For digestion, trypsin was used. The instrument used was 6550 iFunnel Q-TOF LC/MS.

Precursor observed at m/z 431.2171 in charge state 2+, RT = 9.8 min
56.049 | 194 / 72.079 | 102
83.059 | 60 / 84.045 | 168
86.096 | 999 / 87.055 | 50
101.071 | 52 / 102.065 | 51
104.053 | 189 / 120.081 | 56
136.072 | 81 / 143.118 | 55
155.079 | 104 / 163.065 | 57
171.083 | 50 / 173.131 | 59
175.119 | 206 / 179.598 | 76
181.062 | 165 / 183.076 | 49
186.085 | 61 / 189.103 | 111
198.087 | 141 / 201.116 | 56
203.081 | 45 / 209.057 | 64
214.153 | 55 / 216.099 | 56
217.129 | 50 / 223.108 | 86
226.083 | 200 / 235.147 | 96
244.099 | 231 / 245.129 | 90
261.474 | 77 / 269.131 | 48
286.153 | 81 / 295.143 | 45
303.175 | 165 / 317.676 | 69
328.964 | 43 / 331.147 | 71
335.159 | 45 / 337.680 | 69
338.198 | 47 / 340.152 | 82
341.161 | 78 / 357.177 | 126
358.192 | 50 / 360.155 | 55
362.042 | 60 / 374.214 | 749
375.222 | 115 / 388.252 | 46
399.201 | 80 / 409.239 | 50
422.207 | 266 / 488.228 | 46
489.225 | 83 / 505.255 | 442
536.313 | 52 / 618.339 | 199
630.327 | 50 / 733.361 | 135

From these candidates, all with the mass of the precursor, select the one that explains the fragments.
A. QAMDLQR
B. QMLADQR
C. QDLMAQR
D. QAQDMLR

C: QDLMAQR.

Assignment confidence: very strong, 99%
Fragment ions:
mz,ion
86.096,imm. L/I
374.214,y_3
505.255,y_4
422.207,prec-H2O²⁺
175.119,y_1
226.083,b_2-H2O
618.339,y_5
104.053,imm. M
84.045,imm. Q-NH3
303.175,y_2
733.361,y_6
357.177,b_3
245.129,int LM
340.152,b_3-NH3
286.153,y_2-NH3
216.099,a_2
360.155,int DLM
101.071,a_1
488.228,y_4-NH3